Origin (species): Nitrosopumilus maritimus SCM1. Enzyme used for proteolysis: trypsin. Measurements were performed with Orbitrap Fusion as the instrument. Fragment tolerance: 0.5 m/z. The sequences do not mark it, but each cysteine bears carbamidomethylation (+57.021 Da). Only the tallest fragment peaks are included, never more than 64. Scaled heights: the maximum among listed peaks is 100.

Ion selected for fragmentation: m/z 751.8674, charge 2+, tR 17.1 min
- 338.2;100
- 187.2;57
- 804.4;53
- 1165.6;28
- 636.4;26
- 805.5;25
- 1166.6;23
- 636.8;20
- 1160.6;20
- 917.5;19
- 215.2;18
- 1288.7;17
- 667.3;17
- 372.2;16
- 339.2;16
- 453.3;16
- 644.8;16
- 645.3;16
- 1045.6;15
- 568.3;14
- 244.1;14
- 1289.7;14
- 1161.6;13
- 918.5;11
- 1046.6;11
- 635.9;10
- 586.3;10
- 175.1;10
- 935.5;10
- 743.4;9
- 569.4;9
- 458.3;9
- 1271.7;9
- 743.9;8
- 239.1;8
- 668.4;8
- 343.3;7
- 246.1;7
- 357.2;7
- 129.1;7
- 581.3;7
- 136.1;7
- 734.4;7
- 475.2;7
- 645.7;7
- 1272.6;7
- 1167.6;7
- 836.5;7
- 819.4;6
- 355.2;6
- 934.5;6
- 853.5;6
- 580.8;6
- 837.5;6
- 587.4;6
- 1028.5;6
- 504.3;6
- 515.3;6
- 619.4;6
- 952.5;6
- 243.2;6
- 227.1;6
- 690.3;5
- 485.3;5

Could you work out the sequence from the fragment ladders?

Precursor: m/z 751.8674; charge: 2+; neutral mass: 1501.720 Da.

y series, C-terminal residue first, counted from water plus a proton (19.018):
y1 175.1: +156.1 = R
y2 338.2: +163.1 = Y
y3 453.3: +115.1 = D
y5 667.3: +214.0 = possibly D + V, or L/I + T (order not shown)
y6 804.4: +137.1 = H
y7 917.5: +113.1 = L/I
y8 1045.6: +128.1 = K/Q
y9 1160.6: +115.0 = D
y10 1288.7: +128.1 = K/Q
From: last y ion; to: whole peptide (MH+); difference: 214.0 = possibly D + V, or L/I + T (order not shown)

Reading the b ions from the N-terminus, with a proton (1.007) as the start:
b2 215.2: +214.2 = possibly D + V, or L/I + T (order not shown)
b3 343.3: +128.1 = K/Q
b4 458.3: +115.0 = D
b5 586.3: +128.0 = K/Q
b7 836.5: +250.2 = possibly H + L/I, or S + Y (order not shown)
b8 935.5: +99.0 = V
b10 1165.6: +230.1 = possibly D + D, or E + T, or M + V (order not shown)
Going from the last b ion to the whole peptide (MH+ minus water): 319.1 = possibly R + Y (order not shown)

Given the precursor mass, the b ion at 935.5 and the y ion at 453.3 break bonds that are 114.9 apart: D

Together the steps give [214.2](K/Q)D(K/Q)LHVDDYR, with each open stretch written as its mass. I and L are not distinguished.

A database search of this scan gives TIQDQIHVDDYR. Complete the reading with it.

The gap of 214.2 is TI, calculated 214.132.
Peptide mass: 1501.716 Da (calculated).

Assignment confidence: very high, 99%
Fragment ions: 175.1 = y1, 338.2 = y2, 453.3 = y3, 667.3 = y5, 804.4 = y6, 917.5 = y7, 1045.6 = y8, 1160.6 = y9, 580.8 = y9++, 1288.7 = y10, 644.8 = y10++, 215.2 = b2, 343.3 = b3, 458.3 = b4, 586.3 = b5, 836.5 = b7, 935.5 = b8, 1165.6 = b10, 1028.5 = y8-NH3, 1271.7 = y10-NH3, 635.9 = y10-H2O++, 819.4 = b7-NH3, 187.2 = a2, 568.3 = y4 or b5-H2O, 136.1 = imm. Y, 668.4 = y5 iso1, 805.5 = y6 iso1, 1046.6 = y8 iso1, 1161.6 = y9 iso1, 1166.6 = b10 iso1, 1272.6 = y10-NH3 iso1, 1289.7 = y10 iso1